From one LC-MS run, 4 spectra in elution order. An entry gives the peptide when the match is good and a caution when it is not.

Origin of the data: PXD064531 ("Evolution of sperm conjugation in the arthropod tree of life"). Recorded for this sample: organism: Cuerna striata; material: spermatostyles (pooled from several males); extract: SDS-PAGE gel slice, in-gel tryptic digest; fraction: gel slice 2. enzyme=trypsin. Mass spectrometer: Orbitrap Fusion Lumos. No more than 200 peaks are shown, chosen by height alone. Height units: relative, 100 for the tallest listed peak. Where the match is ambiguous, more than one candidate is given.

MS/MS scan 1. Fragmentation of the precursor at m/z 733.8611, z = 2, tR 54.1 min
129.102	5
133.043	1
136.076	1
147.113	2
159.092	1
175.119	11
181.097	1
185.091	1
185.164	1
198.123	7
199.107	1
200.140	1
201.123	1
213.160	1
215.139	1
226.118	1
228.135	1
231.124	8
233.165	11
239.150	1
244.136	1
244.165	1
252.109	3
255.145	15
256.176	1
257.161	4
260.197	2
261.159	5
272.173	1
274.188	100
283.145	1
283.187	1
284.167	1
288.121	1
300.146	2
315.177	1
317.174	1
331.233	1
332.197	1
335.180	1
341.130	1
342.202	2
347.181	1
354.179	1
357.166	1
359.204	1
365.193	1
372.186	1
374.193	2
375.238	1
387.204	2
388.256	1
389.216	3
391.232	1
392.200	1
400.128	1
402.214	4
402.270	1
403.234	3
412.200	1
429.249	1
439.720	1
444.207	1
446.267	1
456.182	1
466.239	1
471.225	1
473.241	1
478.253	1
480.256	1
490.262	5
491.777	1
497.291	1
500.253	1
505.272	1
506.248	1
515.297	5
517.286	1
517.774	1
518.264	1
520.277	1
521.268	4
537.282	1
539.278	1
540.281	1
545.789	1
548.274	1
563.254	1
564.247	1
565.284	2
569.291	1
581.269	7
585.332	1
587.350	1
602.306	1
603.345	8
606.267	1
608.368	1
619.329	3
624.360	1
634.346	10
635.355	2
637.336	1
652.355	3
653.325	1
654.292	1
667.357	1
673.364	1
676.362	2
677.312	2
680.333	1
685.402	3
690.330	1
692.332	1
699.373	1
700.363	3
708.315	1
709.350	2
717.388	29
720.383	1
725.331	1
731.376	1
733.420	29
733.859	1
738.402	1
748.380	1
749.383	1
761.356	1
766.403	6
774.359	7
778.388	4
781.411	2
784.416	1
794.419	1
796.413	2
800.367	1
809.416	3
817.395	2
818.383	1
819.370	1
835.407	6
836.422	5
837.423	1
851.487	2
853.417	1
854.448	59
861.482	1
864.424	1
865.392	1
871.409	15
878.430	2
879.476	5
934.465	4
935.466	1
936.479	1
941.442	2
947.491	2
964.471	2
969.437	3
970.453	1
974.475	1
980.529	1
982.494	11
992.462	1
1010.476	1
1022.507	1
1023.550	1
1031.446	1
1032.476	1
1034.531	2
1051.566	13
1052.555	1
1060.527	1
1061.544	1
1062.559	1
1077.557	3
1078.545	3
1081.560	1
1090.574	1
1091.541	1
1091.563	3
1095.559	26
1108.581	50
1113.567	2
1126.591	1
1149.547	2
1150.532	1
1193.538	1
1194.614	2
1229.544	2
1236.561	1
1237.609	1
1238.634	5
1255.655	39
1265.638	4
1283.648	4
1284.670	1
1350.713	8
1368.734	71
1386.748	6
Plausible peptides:
1. IFGS(+79.97)KHNITDVR - 0.99
Chemical formula: C61H100N19O21P; Precursor error: -0.2 ppm
Peaks accounted for:
m/z 175.119: y1
m/z 200.140: internal NI-CO
m/z 215.139: internal IT
m/z 228.135: internal NI
m/z 233.165: a2
m/z 252.109: internal HN
m/z 256.176: y2-H2O
m/z 257.161: y2-NH3
m/z 261.159: b2
m/z 274.188: y2
m/z 365.193: internal HNI
m/z 372.186: y3-NH3
m/z 387.204: b4-H3PO4
m/z 389.216: y3
m/z 444.207: internal NITD
m/z 466.239: internal HNIT
m/z 473.241: y4-NH3
m/z 490.262: y4
m/z 491.777: y8++
m/z 515.297: b5-H3PO4
m/z 585.332: y5-H2O
m/z 603.345: y5
m/z 652.355: b6-H3PO4
m/z 677.312: y11++
m/z 699.373: y6-H2O
m/z 700.363: y6-NH3
m/z 717.388: y6
m/z 733.859: precursor++
m/z 766.403: b7-H3PO4
m/z 854.448: y7
m/z 879.476: b8-H3PO4
m/z 980.529: b9-H3PO4
m/z 1051.566: y9-H3PO4
m/z 1095.559: b10-H3PO4
m/z 1108.581: y10-H3PO4
m/z 1149.547: y9
m/z 1193.538: b10
m/z 1194.614: b11-H3PO4
m/z 1255.655: y11-H3PO4

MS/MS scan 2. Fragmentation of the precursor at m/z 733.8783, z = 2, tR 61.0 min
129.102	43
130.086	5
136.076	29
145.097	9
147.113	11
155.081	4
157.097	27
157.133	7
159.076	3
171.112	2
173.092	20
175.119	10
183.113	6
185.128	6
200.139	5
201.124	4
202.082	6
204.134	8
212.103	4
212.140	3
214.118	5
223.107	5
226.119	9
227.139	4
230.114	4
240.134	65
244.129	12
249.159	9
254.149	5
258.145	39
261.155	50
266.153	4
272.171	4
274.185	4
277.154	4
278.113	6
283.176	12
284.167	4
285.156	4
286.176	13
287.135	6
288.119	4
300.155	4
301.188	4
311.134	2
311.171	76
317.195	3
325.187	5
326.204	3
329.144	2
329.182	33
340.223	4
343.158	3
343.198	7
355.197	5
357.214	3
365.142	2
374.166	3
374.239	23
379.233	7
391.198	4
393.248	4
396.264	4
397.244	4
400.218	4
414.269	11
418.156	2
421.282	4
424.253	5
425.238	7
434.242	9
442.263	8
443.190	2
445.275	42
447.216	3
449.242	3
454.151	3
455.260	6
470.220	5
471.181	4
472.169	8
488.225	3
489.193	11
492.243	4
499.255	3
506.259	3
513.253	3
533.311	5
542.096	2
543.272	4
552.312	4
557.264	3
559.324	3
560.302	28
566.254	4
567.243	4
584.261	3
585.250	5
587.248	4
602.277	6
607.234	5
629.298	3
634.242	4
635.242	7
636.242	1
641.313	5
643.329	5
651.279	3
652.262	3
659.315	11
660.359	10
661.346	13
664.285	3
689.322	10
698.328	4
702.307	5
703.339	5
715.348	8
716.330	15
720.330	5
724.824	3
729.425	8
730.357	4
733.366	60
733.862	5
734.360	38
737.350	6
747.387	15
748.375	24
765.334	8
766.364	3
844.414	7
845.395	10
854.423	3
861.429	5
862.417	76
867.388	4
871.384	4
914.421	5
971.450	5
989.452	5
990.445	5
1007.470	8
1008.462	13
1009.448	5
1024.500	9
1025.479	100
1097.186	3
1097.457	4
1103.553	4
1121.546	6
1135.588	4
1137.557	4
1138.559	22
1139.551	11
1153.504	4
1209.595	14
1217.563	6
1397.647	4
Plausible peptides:
1. GVTALYNSTN(+0.98)AINK - 0.99
Chemical formula: C63H103N17O23; Precursor error: +0.5 ppm
Peaks accounted for:
m/z 129.102: a2
m/z 130.086: y1-NH3
m/z 136.076: Y immonium
m/z 145.097: internal TA-CO
m/z 147.113: y1
m/z 155.081: internal TA-H2O
m/z 157.097: b2
m/z 157.133: internal AL-CO
m/z 173.092: internal TA
m/z 183.113: internal VT-H2O
m/z 185.128: internal AL
m/z 201.124: internal VT
m/z 202.082: internal NS
m/z 240.134: b3-H2O
m/z 244.129: y2-NH3
m/z 249.159: internal LY-CO
m/z 258.145: b3
m/z 261.155: y2
m/z 277.154: internal LY
m/z 278.113: internal YN
m/z 286.176: internal TAL
m/z 288.119: internal TN(+0.98)A
m/z 300.155: internal N(+0.98)AI
m/z 301.188: a4
m/z 311.171: b4-H2O
m/z 329.182: b4
m/z 357.214: y3-NH3
m/z 365.142: internal YNS
m/z 374.239: y3
m/z 391.198: internal LYN
m/z 414.269: a5
m/z 418.156: internal NSTN(+0.98)
m/z 424.253: b5-H2O
m/z 442.263: b5
m/z 445.275: y4
m/z 513.253: y9++
m/z 543.272: y5-NH3
m/z 560.302: y5
m/z 643.329: y6-H2O
m/z 661.346: y6
m/z 730.357: y7-H2O
m/z 748.375: y7
m/z 844.414: y8-H2O
m/z 845.395: y8-NH3
m/z 862.417: y8
m/z 1007.470: y9-H2O
m/z 1008.462: y9-NH3
m/z 1025.479: y9
m/z 1121.546: y10-NH3
m/z 1138.559: y10
m/z 1209.595: y11

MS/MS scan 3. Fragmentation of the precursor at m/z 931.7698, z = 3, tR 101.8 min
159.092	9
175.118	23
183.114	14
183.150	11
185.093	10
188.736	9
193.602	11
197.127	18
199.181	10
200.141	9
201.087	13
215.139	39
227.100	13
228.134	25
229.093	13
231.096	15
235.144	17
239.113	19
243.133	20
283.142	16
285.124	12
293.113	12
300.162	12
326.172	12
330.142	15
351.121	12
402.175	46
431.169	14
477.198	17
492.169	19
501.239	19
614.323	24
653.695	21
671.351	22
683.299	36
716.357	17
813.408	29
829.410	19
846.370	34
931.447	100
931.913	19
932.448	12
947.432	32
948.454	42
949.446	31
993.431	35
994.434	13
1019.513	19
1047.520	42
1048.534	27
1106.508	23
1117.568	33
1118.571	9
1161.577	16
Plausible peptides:
1. THYVLGYNVPSYEYLFYSGDNYK picked at isotope +1 - 0.99
Chemical formula: C133H178N28O39
Peaks accounted for:
m/z 239.113: b2
m/z 402.175: b3
m/z 477.198: internal PSYE
m/z 501.239: b4
m/z 614.323: b5
m/z 671.351: b6
m/z 683.299: y6
m/z 846.370: y7
m/z 948.454: b8
m/z 993.431: y8
m/z 994.434: y8 13C
m/z 1047.520: b9
m/z 1106.508: y9

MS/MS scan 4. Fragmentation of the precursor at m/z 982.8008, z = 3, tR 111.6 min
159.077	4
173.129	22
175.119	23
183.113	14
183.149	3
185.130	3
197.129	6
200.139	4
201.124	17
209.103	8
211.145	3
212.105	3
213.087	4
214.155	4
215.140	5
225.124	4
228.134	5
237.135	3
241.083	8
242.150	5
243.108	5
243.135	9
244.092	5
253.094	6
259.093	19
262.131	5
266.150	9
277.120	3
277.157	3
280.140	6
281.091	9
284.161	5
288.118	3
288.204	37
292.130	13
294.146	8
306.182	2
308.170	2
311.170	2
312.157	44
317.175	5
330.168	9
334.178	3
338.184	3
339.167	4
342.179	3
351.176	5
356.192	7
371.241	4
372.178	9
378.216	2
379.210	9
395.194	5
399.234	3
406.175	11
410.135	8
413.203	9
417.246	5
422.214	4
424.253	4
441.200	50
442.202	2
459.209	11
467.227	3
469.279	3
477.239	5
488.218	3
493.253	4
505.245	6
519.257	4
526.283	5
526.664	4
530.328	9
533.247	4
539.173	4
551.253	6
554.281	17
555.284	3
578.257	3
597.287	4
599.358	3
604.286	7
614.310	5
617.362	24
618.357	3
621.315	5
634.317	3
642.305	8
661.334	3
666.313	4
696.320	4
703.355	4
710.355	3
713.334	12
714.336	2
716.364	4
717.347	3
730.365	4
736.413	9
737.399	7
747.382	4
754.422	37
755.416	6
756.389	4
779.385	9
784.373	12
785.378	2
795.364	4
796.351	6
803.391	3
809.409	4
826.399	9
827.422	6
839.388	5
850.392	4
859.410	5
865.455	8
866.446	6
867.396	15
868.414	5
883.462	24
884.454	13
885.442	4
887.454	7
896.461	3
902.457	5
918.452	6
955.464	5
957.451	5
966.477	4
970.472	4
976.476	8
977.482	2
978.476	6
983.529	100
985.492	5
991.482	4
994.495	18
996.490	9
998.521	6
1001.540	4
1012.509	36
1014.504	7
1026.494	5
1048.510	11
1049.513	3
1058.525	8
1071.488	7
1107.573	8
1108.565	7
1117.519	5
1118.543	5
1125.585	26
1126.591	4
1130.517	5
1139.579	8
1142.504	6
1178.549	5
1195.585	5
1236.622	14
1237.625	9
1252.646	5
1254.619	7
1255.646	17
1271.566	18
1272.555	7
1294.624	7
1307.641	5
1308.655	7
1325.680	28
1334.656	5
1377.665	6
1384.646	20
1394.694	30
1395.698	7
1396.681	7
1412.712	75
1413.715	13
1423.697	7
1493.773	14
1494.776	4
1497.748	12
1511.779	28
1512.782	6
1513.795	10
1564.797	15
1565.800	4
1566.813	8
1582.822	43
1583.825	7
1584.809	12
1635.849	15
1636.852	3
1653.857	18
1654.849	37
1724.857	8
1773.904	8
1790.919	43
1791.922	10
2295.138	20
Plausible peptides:
1. S(+79.97)LEEIYQNVHAAVSAEIEEHSLEIR - 0.35
Peaks accounted for:
m/z 159.077: internal SA
m/z 173.129: internal SL-CO
m/z 175.119: y1
m/z 183.113: b2-H3PO4
m/z 201.124: internal SL
m/z 209.103: internal HA
m/z 215.140: internal LE-CO
m/z 225.124: internal LE-H2O
m/z 237.135: internal VH
m/z 241.083: internal EE-H2O
m/z 242.150: internal AAV
m/z 243.108: internal QN
m/z 243.135: internal LE
m/z 253.094: a2
m/z 259.093: internal EE
m/z 277.157: internal IY
m/z 280.140: internal HAA
m/z 281.091: b2
m/z 288.118: internal SAE
m/z 288.204: y2
m/z 292.130: internal YQ
m/z 308.170: internal VHA
m/z 312.157: b3-H3PO4
m/z 330.168: internal SLE
m/z 338.184: internal HSL
m/z 342.179: internal QNV
m/z 351.176: internal NVH
m/z 372.178: internal LEE
m/z 379.210: internal VHAA
m/z 399.234: y3-H2O
m/z 406.175: internal YQN
m/z 410.135: b3
m/z 417.246: y3
m/z 422.214: internal NVHA
m/z 441.200: b4-H3PO4
m/z 442.202: b4-H3PO4 13C
m/z 467.227: internal EHSL
m/z 505.245: internal YQNV
m/z 519.257: internal IYQN
m/z 530.328: y4
m/z 539.173: b4
m/z 554.281: b5-H3PO4
m/z 555.284: b5-H3PO4 13C
m/z 599.358: y5-H2O
m/z 617.362: y5
m/z 717.347: b6-H3PO4
m/z 736.413: y6-H2O
m/z 737.399: y6-NH3
m/z 747.382: y13-H2O++
m/z 754.422: y6
m/z 756.389: y13++
m/z 827.422: y15++
m/z 865.455: y7-H2O
m/z 866.446: y7-NH3
m/z 883.462: y7
m/z 887.454: y16-NH3++
m/z 994.495: y8-H2O
m/z 1012.509: y8
m/z 1058.525: b9-H3PO4
m/z 1107.573: y9-H2O
m/z 1125.585: y9
m/z 1126.591: y9 13C
m/z 1139.579: y20-NH3++
m/z 1195.585: b10-H3PO4
m/z 1236.622: y10-H2O
m/z 1237.625: y10-H2O 13C
m/z 1254.619: y10
m/z 1307.641: y11-H2O
m/z 1308.655: y11-NH3
m/z 1325.680: y11
m/z 1377.665: b24-H2O++
m/z 1394.694: y12-H2O
m/z 1395.698: y12-H2O 13C
m/z 1412.712: y12
m/z 1413.715: y12 13C
m/z 1493.773: y13-H2O
m/z 1494.776: y13-H2O 13C
m/z 1511.779: y13
m/z 1512.782: y13 13C
m/z 1513.795: y13 13C2
m/z 1564.797: y14-H2O
m/z 1565.800: y14-H2O 13C
m/z 1582.822: y14
m/z 1583.825: y14 13C
m/z 1635.849: y15-H2O
m/z 1636.852: y15-H2O 13C
m/z 1653.857: y15
m/z 1773.904: y16-NH3
m/z 1790.919: y16
m/z 1791.922: y16 13C
m/z 2295.138: y20